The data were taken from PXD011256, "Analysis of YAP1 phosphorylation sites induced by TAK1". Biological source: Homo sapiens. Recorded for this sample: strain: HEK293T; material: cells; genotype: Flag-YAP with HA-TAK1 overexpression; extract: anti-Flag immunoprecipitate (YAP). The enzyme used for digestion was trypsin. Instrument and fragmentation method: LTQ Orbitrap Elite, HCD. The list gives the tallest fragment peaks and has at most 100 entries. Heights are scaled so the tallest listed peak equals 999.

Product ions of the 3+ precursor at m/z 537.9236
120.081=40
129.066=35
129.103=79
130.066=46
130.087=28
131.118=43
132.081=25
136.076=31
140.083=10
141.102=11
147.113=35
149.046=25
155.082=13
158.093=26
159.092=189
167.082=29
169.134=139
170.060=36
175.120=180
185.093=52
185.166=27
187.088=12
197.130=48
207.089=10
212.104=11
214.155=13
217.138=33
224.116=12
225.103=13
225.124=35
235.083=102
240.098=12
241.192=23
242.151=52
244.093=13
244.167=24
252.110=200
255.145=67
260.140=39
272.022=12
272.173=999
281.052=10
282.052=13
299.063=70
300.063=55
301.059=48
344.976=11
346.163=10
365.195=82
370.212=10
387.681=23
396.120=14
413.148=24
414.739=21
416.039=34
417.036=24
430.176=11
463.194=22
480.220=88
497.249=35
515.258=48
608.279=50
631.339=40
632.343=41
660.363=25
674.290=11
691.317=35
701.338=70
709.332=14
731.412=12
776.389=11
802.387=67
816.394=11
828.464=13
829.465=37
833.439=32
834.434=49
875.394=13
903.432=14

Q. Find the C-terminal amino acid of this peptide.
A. Arginine [R].

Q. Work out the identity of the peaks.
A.
mz,ion
158.093,y1-NH3
159.092,imm. W
175.120,y1
224.116,a2
235.083,b2-NH3
244.093,int. DQ
252.110,b2
255.145,y2-NH3
272.173,y2
346.163,b6-H2O 2+
365.195,b3
430.176,int. WQD
463.194,b4-NH3
480.220,b4
497.249,y4-H2O
515.258,y4
608.279,b5
691.317,b6-H2O
701.338,y5
709.332,b6
802.387,y6
903.432,y7

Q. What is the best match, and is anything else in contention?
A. NHIDQTTTWQDPR 99%

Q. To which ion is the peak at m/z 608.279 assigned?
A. The annotation at m/z 608.279 is b5, which stands for the first 5 residues (NHIDQ), charge 1+.

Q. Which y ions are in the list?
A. y1, y2, y4, y5, y6 and y7.